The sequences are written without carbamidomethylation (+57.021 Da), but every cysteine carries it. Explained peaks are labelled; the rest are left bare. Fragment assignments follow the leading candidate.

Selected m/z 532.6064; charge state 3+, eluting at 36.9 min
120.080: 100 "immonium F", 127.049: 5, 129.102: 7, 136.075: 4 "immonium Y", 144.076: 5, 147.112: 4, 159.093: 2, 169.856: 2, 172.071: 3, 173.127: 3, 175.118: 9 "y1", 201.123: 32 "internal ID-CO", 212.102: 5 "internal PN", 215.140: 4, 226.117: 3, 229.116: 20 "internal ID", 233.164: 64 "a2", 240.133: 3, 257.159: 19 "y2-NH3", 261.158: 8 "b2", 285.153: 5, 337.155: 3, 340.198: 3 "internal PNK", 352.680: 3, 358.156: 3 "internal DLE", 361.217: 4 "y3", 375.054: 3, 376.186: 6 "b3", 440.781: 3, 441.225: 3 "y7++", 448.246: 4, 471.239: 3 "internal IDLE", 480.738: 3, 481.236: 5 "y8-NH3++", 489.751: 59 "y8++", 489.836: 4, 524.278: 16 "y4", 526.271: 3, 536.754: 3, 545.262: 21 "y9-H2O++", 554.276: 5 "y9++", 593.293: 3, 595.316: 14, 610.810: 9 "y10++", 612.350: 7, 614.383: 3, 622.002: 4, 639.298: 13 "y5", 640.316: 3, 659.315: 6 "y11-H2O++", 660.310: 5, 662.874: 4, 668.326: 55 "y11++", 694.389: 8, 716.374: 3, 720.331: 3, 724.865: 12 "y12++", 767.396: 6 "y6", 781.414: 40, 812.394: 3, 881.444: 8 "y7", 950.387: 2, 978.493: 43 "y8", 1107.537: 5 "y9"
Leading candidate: FIDLEPNKDYSVR
Estimated probability: 0.99
Close rivals: none close
Mods: none; Elemental formula: C72H110N18O23; Error: -1.1 ppm; Share of listed intensity explained: 76%; Bonds covered: 11 of 12; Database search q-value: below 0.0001; Residues whose order the peaks leave open: S11-V12

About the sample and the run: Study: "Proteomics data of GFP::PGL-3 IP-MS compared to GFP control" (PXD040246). The sample was prepared from Caenorhabditis elegans. Proteolysis was carried out with trypsin. Recorded with HCD fragmentation (instrument: Orbitrap Exploris 480).